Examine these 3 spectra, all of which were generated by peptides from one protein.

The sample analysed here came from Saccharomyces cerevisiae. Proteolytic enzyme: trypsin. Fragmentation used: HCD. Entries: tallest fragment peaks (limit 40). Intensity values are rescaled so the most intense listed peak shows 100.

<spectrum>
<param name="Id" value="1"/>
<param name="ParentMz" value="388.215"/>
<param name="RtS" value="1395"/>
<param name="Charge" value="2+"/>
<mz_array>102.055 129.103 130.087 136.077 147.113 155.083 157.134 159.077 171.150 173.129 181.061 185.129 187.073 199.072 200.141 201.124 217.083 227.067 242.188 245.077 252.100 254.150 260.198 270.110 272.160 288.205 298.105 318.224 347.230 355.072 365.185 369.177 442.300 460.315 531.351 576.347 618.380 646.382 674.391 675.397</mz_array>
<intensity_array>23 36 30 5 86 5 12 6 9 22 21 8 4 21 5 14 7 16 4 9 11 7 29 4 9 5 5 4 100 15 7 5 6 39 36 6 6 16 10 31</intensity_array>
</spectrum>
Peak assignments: 147.113 (y_1), 260.198 (y_2), 347.230 (y_3), 460.315 (y_4), 531.351 (y_5), 646.382 (y_6), 245.077 (b_2), 129.103 (y_1-H2O), 130.087 (y_1-NH3), 242.188 (y_2-H2O), 442.300 (y_4-H2O), 227.067 (b_2-H2O), 298.105 (b_3-H2O), 102.055 (a_1), 217.083 (a_2), 157.134 (int(AL-CO)), 159.077 (int(DA-CO)), 173.129 (int(LS-CO)), 185.129 (int(AL)), 187.073 (int(DA)), 201.124 (int(LS)), 254.150 (int(ALS-H2O)), 272.160 (int(ALS))
Interpretation: EDALSLK
Reliability: confident

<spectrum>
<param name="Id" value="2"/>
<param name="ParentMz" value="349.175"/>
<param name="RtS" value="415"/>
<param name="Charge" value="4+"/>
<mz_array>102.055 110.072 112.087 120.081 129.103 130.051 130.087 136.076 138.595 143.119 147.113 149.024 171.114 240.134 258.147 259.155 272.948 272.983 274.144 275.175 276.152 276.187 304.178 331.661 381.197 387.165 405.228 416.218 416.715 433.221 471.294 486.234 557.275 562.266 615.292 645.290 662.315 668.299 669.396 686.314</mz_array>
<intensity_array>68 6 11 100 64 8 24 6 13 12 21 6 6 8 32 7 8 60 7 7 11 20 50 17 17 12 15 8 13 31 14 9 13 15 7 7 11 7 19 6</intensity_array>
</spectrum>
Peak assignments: 147.113 (y_1), 276.152 (y_2), 274.144 (y_4²⁺), 662.315 (y_5), 331.661 (y_5²⁺), 381.197 (y_6²⁺), 416.715 (y_7²⁺), 304.178 (b_2), 433.221 (b_3), 562.266 (b_4), 129.103 (y_1-H2O), 130.087 (y_1-NH3), 258.147 (y_2-H2O), 645.290 (y_5-NH3), 615.292 (b_5-H2O), 276.187 (a_2), 405.228 (a_3), 143.119 (int(AV-CO)), 171.114 (int(AV)), 387.165 (int(DRN(+0.98))), 486.234 (int(VDRN(+0.98))), 102.055 (Imm-E), 112.087 (Imm-R-NH3), 120.081 (Imm-F)
Interpretation: RFEEAVDRN(+0.98)EK
Reliability: confident

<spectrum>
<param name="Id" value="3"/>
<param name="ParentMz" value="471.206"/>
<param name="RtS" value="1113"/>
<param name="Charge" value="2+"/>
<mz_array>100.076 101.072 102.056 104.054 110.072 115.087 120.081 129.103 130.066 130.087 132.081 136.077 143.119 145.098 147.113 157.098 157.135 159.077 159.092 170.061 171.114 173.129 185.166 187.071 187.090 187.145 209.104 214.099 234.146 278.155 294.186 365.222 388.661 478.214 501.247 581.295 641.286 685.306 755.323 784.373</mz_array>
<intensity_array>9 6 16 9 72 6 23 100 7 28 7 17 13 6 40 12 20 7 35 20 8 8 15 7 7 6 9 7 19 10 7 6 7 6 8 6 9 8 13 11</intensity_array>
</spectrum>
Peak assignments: 147.113 (y_1), 234.146 (y_2), 478.214 (y_4), 641.286 (y_5), 755.323 (y_6), 129.103 (y_1-H2O), 130.087 (y_1-NH3), 102.056 (Imm-E), 136.077 (Imm-Y), 159.092 (Imm-W)
Interpretation: WNYEN(+0.98)SK
Reliability: probable

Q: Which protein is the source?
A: Mitochondrial outer membrane protein OM45 (OM45, P16547).

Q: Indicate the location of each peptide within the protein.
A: EDALSLK (65-71), RFEEAVDRNEK (142-152), WNYENSK (305-311).

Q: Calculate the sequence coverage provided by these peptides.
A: covered=25; length=393 residues; coverage=6%